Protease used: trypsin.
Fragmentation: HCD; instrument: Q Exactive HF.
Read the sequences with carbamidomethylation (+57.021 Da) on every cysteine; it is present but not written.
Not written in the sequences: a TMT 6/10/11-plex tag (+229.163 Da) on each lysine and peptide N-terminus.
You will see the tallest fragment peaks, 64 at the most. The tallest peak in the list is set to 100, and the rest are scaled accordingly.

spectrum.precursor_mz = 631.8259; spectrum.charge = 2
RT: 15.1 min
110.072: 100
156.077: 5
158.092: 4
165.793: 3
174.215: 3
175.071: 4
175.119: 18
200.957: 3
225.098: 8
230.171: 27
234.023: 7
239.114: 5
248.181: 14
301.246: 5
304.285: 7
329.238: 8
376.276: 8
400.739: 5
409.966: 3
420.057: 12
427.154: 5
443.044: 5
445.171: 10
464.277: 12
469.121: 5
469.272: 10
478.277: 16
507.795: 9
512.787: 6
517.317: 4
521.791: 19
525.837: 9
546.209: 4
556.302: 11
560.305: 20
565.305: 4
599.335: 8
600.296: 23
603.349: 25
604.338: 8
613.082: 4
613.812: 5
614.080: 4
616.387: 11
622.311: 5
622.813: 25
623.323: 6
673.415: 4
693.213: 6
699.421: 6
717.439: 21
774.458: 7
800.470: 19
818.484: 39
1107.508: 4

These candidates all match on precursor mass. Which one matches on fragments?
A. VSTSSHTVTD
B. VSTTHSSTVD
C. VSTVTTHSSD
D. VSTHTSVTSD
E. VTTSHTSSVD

C

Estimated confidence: 99%
Peak assignments: 110.072 immonium H; 175.071 internal-SS; 225.098 internal-HS; 230.171 tag ion; 239.114 internal-TH; 301.246 a1; 329.238 b1; 427.154 y4-H2O; 445.171 y4; 469.272 b7-H2O^2+; 478.277 b7^2+; 512.787 b8-H2O^2+; 517.317 b3; 521.791 b8^2+; 546.209 y5; 556.302 b9-H2O^2+; 565.305 b9^2+; 616.387 b4; 622.813 parent-H2O^2+; 623.323 parent-NH3^2+; 699.421 b5-H2O; 717.439 b5; 800.470 b6-H2O; 818.484 b6